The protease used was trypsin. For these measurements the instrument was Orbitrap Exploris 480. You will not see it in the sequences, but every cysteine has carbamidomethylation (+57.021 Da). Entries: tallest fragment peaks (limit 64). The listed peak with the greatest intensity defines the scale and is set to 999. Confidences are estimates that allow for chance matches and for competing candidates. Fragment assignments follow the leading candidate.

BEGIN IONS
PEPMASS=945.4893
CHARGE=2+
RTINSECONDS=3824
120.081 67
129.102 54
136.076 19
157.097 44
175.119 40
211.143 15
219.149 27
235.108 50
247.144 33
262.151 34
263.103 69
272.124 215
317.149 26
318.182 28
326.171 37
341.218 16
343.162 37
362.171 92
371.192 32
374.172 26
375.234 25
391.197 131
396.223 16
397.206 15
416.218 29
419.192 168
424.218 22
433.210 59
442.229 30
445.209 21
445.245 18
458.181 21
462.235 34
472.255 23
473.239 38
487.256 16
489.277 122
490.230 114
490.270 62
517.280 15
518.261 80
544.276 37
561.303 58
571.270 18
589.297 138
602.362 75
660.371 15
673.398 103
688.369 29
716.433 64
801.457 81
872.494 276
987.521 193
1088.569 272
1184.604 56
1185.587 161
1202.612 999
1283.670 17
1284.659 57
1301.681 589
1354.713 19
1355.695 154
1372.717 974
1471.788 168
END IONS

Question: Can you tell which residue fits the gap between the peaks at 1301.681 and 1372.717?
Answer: Gap: 71.036 | Match: alanine (A) | Residue mass: 71.037

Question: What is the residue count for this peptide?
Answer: Residue count: 18.

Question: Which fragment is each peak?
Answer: 120.081 (imm F) | 129.102 (a2) | 157.097 (b2) | 175.119 (y1) | 219.149 (internal FV-CO) | 235.108 (internal DF-CO) | 247.144 (internal FV) | 262.151 (y2) | 263.103 (internal DF) | 272.124 (b3) | 318.182 (internal FVA) | 341.218 (internal INL) | 362.171 (internal VDF) | 375.234 (y3) | 391.197 (a4) | 419.192 (b4) | 433.210 (internal DFVA) | 472.255 (y4-NH3) | 489.277 (y4) | 518.261 (b5) | 561.303 (a6) | 589.297 (b6) | 602.362 (y5) | 660.371 (a7) | 673.398 (y6) | 688.369 (b7) | 801.457 (y7) | 872.494 (y8) | 987.521 (y9) | 1088.569 (y10) | 1184.604 (y11-H2O) | 1185.587 (y11-NH3) | 1202.612 (y11) | 1283.670 (y12-H2O) | 1284.659 (y12-NH3) | 1301.681 (y12) | 1354.713 (y13-H2O) | 1355.695 (y13-NH3) | 1372.717 (y13) | 1471.788 (y14)

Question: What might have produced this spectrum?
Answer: GVDFVAVNTDAQAINLSR
Assignment confidence: 0.99

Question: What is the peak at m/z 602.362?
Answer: The identity of the m/z 602.362 peak is y5: the last 5 residues (INLSR), charge 1+.